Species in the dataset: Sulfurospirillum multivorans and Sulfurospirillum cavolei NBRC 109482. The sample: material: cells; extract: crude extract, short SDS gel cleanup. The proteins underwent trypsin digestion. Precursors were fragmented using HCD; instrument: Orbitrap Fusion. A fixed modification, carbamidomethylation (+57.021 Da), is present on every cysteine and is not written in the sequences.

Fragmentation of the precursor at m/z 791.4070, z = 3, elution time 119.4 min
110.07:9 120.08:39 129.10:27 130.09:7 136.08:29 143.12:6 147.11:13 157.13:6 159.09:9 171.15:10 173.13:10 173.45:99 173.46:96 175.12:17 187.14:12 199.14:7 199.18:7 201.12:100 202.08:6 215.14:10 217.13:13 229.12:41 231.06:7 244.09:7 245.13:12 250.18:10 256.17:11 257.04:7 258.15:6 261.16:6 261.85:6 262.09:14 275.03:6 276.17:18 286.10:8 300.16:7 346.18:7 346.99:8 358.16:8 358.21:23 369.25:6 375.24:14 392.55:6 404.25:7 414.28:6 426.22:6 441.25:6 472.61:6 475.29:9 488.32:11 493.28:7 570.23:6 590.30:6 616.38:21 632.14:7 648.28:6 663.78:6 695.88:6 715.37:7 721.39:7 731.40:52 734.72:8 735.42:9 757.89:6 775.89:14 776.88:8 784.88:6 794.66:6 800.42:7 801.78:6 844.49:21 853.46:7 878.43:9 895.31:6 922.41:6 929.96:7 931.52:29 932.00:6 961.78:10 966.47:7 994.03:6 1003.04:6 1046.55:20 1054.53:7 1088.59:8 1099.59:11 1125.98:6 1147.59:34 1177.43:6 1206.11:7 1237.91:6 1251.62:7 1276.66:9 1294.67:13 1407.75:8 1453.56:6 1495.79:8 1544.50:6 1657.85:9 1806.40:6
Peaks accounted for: [(175.12, "y1 +R"), (276.17, "y2 +T"), (375.24, "y3 +V"), (488.32, "y4 +I"), (616.38, "y5 +Q"), (731.40, "y6 +D"), (844.49, "y7 +I"), (931.52, "y8 +S"), (1046.55, "y9 +D"), (1147.59, "y10 +T"), (1294.67, "y11 +F"), (1407.75, "y12 +L"), (1657.85, "y14 +YS"), (229.12, "b2 +DL"), (358.16, "b3 +E"), (715.37, "b6 +PFL"), (878.43, "b7 +Y"), (358.21, "y3-NH3"), (1276.66, "y11-H2O"), (201.12, "a2"), (217.13, "internal-PF-CO"), (244.09, "internal-DQ"), (245.13, "internal-PF"), (261.16, "internal-FL"), (721.39, "internal-PFLYSL"), (120.08, "imm(F)"), (136.08, "imm(Y)")]
Possible sequences:
- DLEPFLYSLFTDSIDQIVTR (prob. 99%)
Modifications: none
Chemical formula: C109H166N24O35
Theoretical neutral mass: 2371.1947 Da
Precursor error: +1.9 ppm
Share of listed intensity explained: 44%
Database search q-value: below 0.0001
Protein match: Lipoprotein (SMUL_0860, A0AA86AM38)
Organism: Sulfurospirillum multivorans
Precursor neutral mass: 2371.199 Da
Order taken from the database: D1-L2, P4-L6